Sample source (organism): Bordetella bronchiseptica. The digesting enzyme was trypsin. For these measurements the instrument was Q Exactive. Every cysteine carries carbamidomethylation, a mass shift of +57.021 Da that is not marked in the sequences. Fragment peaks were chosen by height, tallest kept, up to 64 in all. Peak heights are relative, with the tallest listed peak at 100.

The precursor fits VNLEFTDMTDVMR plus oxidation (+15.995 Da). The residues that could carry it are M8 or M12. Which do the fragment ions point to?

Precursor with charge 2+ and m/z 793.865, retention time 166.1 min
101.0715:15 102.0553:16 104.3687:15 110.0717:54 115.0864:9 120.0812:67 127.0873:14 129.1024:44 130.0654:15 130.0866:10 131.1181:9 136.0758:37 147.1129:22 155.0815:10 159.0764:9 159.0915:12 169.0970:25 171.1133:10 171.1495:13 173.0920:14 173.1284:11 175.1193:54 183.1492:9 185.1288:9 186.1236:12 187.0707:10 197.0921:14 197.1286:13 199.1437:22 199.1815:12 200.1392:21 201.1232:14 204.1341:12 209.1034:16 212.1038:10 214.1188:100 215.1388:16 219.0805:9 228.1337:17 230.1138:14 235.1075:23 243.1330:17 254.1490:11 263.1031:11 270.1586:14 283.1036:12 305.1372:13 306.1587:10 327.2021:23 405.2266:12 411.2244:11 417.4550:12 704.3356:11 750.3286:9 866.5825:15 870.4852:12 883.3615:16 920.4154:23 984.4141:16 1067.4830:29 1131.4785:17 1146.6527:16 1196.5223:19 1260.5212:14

The location is M8: VNLEFTDM[Oxidation]TDVMR. The signal assigned to y2 at 306.1587 and y3 at 405.2266 is compatible with M8 and not with M12.

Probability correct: 0.99
Peak assignments:
| m/z | ion |
|---|---|
| 102.0553 | E immonium |
| 120.0812 | F immonium |
| 175.1193 | y1 |
| 186.1236 | a2 |
| 197.0921 | b2-NH3 |
| 214.1188 | b2 |
| 306.1587 | y2 |
| 327.2021 | b3 |
| 405.2266 | y3 |
| 704.3356 | y6-CH4SO |
| 750.3286 | y6-H2O |
| 883.3615 | y7 |
| 920.4154 | y8-CH4SO |
| 984.4141 | y8 |
| 1067.4830 | y9-CH4SO |
| 1131.4785 | y9 |
| 1196.5223 | y10-CH4SO |
| 1260.5212 | y10 |